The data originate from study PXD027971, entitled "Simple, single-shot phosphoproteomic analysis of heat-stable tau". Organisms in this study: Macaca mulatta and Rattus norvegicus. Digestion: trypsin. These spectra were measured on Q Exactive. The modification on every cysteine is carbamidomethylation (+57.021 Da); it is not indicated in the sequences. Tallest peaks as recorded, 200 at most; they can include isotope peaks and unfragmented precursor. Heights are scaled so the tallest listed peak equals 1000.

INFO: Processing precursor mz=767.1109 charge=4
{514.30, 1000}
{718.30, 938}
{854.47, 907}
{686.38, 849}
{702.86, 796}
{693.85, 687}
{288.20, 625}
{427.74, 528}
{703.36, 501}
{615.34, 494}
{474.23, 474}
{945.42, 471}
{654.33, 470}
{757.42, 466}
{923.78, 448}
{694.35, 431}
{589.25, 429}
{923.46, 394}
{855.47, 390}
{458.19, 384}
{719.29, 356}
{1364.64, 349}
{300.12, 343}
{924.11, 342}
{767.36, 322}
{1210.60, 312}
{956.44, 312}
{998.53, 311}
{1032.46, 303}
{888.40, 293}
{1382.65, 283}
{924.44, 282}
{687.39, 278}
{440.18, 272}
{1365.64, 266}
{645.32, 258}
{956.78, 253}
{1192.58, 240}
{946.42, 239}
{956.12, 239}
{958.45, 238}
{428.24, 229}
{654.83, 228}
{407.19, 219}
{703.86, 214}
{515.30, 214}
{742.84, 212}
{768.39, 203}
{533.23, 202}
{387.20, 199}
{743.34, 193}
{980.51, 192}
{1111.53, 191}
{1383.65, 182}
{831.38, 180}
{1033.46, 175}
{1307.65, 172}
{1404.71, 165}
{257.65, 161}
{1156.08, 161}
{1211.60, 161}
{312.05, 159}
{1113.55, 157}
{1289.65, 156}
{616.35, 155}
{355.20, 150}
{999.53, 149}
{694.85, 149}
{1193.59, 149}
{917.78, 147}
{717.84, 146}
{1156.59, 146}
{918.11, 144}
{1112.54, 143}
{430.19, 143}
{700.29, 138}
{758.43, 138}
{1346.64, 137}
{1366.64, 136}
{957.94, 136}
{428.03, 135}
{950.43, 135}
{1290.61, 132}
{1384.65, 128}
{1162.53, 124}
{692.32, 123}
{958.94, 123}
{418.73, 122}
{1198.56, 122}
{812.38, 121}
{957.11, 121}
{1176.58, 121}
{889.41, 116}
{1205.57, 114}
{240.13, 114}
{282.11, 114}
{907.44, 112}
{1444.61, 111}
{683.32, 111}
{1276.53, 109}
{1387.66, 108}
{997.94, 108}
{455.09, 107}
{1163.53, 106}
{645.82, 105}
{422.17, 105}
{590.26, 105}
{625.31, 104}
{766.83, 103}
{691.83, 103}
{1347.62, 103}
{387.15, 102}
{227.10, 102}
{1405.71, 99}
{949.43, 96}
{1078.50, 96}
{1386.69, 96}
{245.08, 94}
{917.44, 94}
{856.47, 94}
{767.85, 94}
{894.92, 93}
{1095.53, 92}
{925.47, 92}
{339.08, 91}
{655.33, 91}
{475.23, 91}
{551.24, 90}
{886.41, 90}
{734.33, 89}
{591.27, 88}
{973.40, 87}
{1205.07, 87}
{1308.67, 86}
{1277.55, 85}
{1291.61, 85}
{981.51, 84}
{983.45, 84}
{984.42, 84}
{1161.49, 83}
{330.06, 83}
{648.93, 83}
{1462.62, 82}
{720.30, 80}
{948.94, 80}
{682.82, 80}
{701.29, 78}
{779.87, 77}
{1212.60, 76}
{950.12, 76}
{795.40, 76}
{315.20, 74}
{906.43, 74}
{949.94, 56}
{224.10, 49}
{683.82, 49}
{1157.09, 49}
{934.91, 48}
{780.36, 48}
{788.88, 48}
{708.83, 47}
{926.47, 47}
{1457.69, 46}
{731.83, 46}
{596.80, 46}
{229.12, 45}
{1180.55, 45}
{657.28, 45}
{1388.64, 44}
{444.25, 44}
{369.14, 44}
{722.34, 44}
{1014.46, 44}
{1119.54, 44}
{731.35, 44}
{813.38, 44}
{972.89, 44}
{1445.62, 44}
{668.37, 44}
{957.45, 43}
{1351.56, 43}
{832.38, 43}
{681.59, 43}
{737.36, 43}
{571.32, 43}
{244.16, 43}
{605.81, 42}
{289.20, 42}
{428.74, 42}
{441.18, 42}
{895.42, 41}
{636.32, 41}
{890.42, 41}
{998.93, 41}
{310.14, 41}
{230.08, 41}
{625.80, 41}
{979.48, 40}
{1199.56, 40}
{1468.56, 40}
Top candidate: AQPSDSAPEKGNKS(ph)PSPPPDGSPAATPEIR, 0.50; else AQPSDSAPEKGNKSPS(ph)PPPDGSPAATPEIR, 0.35; else none of these, 0.15
The doubt is over which residue is modified.
Taxon: Rattus norvegicus; Precursor neutral mass: 3064.414 Da
What each peak is, assuming the first: 288.20 = y2 +IR | 514.30 = y4 +PE | 257.65 = y4 2+ | 615.34 = y5 +T | 686.38 = y6 +A | 757.42 = y7 +A | 854.47 = y8 +P | 427.74 = y8 2+ | 1113.55 = y11 +DGS | 1210.60 = y12 +P | 605.81 = y12 2+ | 1307.65 = y13 +P | 654.33 = y13 2+ | 1404.71 = y14 +P | 702.86 = y14 2+ | 1205.07 = y23 2+ | 956.12 = y28 3+ | 657.28 = b7 | 668.37 = y6-H2O | 418.73 = y8-H2O 2+ | 980.51 = y10-H2O | 1095.53 = y11-H2O | 1192.58 = y12-H2O | 596.80 = y12-H2O 2+ | 1289.65 = y13-H2O | 645.32 = y13-H2O 2+ | 1386.69 = y14-H2O | 693.85 = y14-H2O 2+ | 1156.08 = y23-H3PO4 2+ | 227.10 = PE internal | 240.13 = PAA internal | 282.11 = PSD-H2O internal | 300.12 = PSD internal | 310.14 = PPD internal | 355.20 = PEK internal | 387.15 = PSDS internal | 407.19 = PPPD internal | 458.19 = PSDSA internal | 551.24 = PPPDGS internal | 591.27 = PSPPPD internal | 289.20 = y2 iso1 | 428.24 = y8 2+ iso1 | 428.74 = y8 2+ iso2 | 515.30 = y4 iso1 | 616.35 = y5 iso1 | 645.82 = y13-H2O 2+ iso1 | 687.39 = y6 iso1 | 694.35 = y14-H2O 2+ iso1 | 694.85 = y14-H2O 2+ iso2 | 703.36 = y14 2+ iso1 | 703.86 = y14 2+ iso2 | 855.47 = y8 iso1 | 856.47 = y8 iso2 | 956.44 = y28 3+ iso1 | 956.78 = y28 3+ iso2 | 957.11 = y28 3+ iso3 | 981.51 = y10-H2O iso1 | 1156.59 = y23-H3PO4 2+ iso1 | 1157.09 = y23-H3PO4 2+ iso2 | 1193.59 = y12-H2O iso1 | 1205.57 = y23 2+ iso1 | 1211.60 = y12 iso1 | 1212.60 = y12 iso2 | 1405.71 = y14 iso1